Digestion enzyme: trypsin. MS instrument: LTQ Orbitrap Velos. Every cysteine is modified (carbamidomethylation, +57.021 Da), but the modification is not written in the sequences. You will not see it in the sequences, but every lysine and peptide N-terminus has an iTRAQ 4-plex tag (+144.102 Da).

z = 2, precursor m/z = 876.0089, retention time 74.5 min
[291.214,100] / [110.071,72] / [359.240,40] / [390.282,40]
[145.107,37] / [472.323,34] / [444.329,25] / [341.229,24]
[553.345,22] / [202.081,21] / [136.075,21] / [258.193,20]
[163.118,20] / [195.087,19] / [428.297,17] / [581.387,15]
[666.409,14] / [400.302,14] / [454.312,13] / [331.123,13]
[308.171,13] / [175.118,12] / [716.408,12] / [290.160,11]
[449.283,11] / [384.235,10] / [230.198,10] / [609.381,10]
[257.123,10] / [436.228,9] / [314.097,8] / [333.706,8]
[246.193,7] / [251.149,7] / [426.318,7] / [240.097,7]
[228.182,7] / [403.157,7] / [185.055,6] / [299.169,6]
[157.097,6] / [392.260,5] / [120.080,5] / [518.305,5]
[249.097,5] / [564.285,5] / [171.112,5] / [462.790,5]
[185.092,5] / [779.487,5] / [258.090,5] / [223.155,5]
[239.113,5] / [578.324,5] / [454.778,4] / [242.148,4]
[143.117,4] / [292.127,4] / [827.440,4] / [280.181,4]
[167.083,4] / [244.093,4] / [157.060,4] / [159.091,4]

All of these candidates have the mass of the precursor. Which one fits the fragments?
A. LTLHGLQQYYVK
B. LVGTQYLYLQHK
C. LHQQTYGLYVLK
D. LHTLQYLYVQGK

Candidate A.

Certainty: 0.99
Peak annotations:
291.214: y1
110.071: H immonium
359.240: b2
390.282: y2
145.107: intact tag
472.323: b3
444.329: a3
341.229: b2-18
553.345: y3
136.075: Y immonium
258.193: b1
195.087: internal-HG
581.387: a4
666.409: b5
454.312: b3-18
308.171: internal-LHG
716.408: y4
230.198: a1
609.381: b4
257.123: internal-QQ
436.228: internal-HGLQ
251.149: internal-LH
299.169: internal-GLQ
518.305: b8^2
171.112: internal-GL
779.487: b6
223.155: internal-LH-28
242.148: internal-LQ
143.117: internal-GL-28
292.127: internal-QY
827.440: y5-17